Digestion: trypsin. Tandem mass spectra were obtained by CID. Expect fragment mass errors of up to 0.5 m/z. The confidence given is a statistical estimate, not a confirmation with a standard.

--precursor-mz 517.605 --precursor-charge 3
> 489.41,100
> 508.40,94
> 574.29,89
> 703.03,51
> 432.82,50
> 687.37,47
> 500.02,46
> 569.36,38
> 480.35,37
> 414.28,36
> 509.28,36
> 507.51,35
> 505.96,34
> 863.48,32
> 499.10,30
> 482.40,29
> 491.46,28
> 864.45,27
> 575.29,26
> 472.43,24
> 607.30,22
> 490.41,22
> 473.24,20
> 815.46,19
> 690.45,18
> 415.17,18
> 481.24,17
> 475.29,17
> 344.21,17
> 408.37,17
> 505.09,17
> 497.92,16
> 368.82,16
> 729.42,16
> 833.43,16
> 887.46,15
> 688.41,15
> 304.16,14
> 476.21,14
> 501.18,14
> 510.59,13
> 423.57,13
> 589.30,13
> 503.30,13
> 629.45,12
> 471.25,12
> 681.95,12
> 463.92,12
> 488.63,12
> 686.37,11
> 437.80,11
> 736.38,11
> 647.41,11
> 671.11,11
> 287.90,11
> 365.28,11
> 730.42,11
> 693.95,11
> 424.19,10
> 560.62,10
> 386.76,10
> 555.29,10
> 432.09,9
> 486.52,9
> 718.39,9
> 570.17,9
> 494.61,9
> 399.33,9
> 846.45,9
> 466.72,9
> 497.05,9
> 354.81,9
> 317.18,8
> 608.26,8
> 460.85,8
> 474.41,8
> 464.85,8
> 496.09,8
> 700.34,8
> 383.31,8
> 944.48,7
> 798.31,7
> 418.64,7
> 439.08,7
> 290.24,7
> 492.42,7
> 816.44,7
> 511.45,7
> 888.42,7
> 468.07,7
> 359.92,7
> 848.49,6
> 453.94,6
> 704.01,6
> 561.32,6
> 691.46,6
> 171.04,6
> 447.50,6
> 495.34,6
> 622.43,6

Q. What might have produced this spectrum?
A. EHQIVEQLC[Carbamidomethyl]PGLK
Confidence in the match: 99%
Lower-ranked matches: n/a

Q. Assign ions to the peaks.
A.
* 317.18 = y3
* 414.28 = y4
* 574.29 = y5
* 687.37 = y6
* 344.21 = y6^2
* 815.46 = y7
* 408.37 = y7^2
* 944.48 = y8
* 508.40 = b4
* 607.30 = b5
* 304.16 = b5^2
* 736.38 = b6
* 368.82 = b6^2
* 432.82 = b7^2
* 489.41 = b8^2
* 569.36 = b9^2
* 703.03 = b12^2
* 589.30 = b5-18
* 718.39 = b6-18
* 846.45 = b7-18
* 480.35 = b8-18^2 or a4
* 509.28 = b4 isotope
* 575.29 = y5 isotope
* 608.26 = b5 isotope
* 688.41 = y6 isotope
* 816.44 = y7 isotope

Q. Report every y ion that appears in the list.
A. y3, y4, y5, y6, y7 and y8.

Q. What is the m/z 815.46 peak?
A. m/z 815.46 = y7; the last 7 residues (QLCPGLK), charge 1+.